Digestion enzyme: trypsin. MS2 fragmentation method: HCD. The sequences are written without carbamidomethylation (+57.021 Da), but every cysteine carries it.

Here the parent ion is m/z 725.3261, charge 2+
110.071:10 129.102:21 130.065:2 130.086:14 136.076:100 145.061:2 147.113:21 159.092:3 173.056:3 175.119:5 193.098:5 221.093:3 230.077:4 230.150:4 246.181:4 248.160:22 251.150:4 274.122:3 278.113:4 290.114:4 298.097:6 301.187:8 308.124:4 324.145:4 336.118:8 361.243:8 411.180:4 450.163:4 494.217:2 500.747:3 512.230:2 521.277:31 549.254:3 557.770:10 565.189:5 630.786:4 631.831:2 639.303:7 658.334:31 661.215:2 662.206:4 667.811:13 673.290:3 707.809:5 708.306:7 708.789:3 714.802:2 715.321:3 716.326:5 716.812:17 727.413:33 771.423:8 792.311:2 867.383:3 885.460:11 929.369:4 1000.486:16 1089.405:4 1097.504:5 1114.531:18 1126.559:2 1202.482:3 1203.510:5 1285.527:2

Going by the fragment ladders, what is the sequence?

The precursor's neutral mass is 1448.638 Da, given m/z 725.3261 and charge 2+.

y series, C-terminal residue first, counted from water plus a proton (19.018):
y1 147.113: +128.095 = K
y2 248.160: +101.047 = T
y3 361.243: +113.083 = L/I
y4 521.277: +160.034 = C(+57.02)
y5 658.334: +137.057 = H
y6 771.423: +113.089 = L/I
y7 885.460: +114.037 = N
y8 1000.486: +115.026 = tentatively D
y9 1114.531: +114.045 = N
Last y ion to whole peptide (MH+): 335.11 = residues not identified by this step

b series | from N-terminus | start H+ (1.007):
b2 173.056: +172.049 = possibly D + G (order not shown)
b3 336.118: +163.062 = Y
b4 450.163: +114.045 = N
b5 565.189: +115.026 = tentatively D
b7 792.311: +227.122 = possibly A + R, or L/I + N, or Q + V (order not shown)
b8 929.369: +137.058 = H
b9 1089.405: +160.036 = C(+57.02)
b10 1202.482: +113.077 = L/I
Last b ion to whole peptide (MH+, less water): 229.15 = possibly K + T (order not shown)

Combined: {172.049}YN{115.026}NLHCLTK. These steps give only the mass of each gap. L = Leu or Ile.

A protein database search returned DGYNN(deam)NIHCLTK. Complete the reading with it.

172.049 = DG (calculated 172.048)
115.026 = N(deam) (calculated 115.027)
The whole peptide comes to 1448.635 Da, against 1448.638 measured.

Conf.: very high
Ions assigned: 110.071 [immonium H], 129.102 [y1-H2O], 130.086 [y1-NH3], 136.076 [immonium Y], 145.061 [a2], 147.113 [y1], 173.056 [b2], 193.098 [GY-CO internal], 221.093 [GY internal], 230.077 [NN(deam) internal], 230.150 [y2-H2O], 248.160 [y2], 251.150 [IH internal], 274.122 [CL internal], 278.113 [YN internal], 298.097 [HC internal], 308.124 [a3], 336.118 [b3], 361.243 [y3], 411.180 [IHC internal], 450.163 [b4], 500.747 [y8 2+], 512.230 [HCLT internal], 521.277 [y4], 549.254 [y9-NH3 2+], 557.770 [y9 2+], 565.189 [b5], 630.786 [y10-NH3 2+], 639.303 [y10 2+], 658.334 [y5], 661.215 [b6-H2O], 662.206 [b6-NH3], 667.811 [y11 2+], 716.326 [precursor-H2O 2+], 716.812 [precursor-NH3 2+], 771.423 [y6], 792.311 [b7], 885.460 [y7], 929.369 [b8], 1000.486 [y8], 1089.405 [b9], 1097.504 [y9-NH3], 1114.531 [y9], 1202.482 [b10], 1285.527 [b11-H2O]